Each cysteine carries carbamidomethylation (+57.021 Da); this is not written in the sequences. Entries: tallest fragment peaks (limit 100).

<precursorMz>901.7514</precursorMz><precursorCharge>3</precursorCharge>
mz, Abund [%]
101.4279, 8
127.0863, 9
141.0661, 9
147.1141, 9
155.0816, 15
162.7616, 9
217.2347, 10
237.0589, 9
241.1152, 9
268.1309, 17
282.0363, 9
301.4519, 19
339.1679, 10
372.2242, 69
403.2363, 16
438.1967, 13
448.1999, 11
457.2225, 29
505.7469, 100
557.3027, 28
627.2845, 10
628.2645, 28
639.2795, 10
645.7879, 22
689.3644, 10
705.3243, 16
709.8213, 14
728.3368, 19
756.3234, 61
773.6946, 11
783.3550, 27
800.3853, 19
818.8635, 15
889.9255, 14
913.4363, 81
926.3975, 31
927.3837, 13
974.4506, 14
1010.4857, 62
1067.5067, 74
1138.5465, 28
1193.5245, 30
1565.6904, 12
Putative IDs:
1. DVMVGLMYPPPSYDAHELWHAM[Oxidation]K | 55%
Measured neutral mass: 2702.232 Da
Peak identities: 913.44 y_7-NH3 | 1067.51 y_8 | 457.22 y_7-NH3^2 | 1138.55 y_9 | 728.34 b_7-H2O | 1565.69 b_14 | 627.28 y_10^2 | 147.11 y_1

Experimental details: Sample from Sus scrofa domesticus. The digest was prepared with trypsin. The fragmentation method was HCD, and the measurements were made on Q Exactive HF.